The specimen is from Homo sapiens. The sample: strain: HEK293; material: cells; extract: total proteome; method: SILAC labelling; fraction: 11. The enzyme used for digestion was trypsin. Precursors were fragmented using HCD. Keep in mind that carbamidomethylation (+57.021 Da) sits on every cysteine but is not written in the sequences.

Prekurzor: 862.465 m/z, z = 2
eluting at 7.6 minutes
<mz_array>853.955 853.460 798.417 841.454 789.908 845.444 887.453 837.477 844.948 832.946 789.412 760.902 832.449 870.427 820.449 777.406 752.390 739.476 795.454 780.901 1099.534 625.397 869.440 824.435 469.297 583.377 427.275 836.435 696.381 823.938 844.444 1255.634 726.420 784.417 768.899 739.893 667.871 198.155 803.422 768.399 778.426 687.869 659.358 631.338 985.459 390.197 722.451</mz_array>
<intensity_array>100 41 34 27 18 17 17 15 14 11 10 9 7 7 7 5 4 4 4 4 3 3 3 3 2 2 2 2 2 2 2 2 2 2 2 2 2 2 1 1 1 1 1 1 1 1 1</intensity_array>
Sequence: RVGRRPDQQLQGEGK (confidence 99%)
Elemental formula: C70H122N28O23
Theoretical neutral mass: 1722.9238 Da
Explained intensity: 64%
Organism: Homo sapiens
Precursor neutral mass: 1722.915 Da
Labelled peaks: y4 (390.197), y6 (631.338), y8 (887.453), y10 (1099.534), y11 (1255.634), y14²⁺ (784.417), b4 (469.297), b5 (625.397), b6 (722.451), b7 (837.477), b11²⁺ (667.871), b12²⁺ (696.381), b13²⁺ (760.902), b14²⁺ (789.412), y8-H2O (869.440), y8-NH3 (870.427), y9-NH3 (985.459), b7-NH3 (820.449), b11-NH3²⁺ (659.358), b12-NH3²⁺ (687.869), b13-NH3²⁺ (752.390), b14-NH3²⁺ (780.901), p-H2O²⁺ (853.460), p-NH3²⁺ (853.955), b14²⁺ M+1 (789.908)